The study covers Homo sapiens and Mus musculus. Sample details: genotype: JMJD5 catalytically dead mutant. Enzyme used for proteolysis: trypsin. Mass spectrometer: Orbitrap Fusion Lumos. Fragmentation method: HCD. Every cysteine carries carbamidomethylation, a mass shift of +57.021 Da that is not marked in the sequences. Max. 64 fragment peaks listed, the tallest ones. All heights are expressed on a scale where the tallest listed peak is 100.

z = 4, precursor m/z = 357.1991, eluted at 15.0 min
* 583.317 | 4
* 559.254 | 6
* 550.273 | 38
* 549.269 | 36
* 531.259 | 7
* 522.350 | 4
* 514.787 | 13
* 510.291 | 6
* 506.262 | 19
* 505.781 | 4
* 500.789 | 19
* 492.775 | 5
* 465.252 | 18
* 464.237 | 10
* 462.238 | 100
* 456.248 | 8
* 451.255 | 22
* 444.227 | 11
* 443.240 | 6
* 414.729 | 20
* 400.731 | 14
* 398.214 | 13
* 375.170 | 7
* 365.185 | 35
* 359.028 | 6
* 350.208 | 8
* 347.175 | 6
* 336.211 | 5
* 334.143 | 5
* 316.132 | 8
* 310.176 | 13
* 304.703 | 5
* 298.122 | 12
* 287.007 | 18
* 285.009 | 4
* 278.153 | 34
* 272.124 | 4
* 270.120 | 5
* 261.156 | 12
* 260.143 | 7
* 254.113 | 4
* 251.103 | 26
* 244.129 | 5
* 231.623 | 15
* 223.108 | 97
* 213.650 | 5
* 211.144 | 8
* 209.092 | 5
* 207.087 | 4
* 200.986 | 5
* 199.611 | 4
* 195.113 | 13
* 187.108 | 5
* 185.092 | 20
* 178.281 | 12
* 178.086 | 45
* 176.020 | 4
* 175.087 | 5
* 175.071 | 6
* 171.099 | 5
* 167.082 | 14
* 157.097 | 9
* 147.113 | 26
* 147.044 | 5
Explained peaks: y1 (147.11); y2 (261.16); y3 (398.21); y3²⁺ (199.61); b3²⁺ (213.65); b5²⁺ (350.21); b6²⁺ (414.73); b7²⁺ (465.25); b8²⁺ (514.79); b9²⁺ (583.32); y2-NH3 (244.13); b4-NH3 (522.35); b7-H2O²⁺ (456.25); b8-H2O²⁺ (505.78)
Best candidate: IRRLCETVHNK (confidence 0.99)
Modified residues: only the fixed ones | Calculated mass: 1424.7671 Da | Error: +0.2 ppm | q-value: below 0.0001 | Measured neutral mass: 1424.767 Da | Stretches of unproven order: I1-R3, L4-C5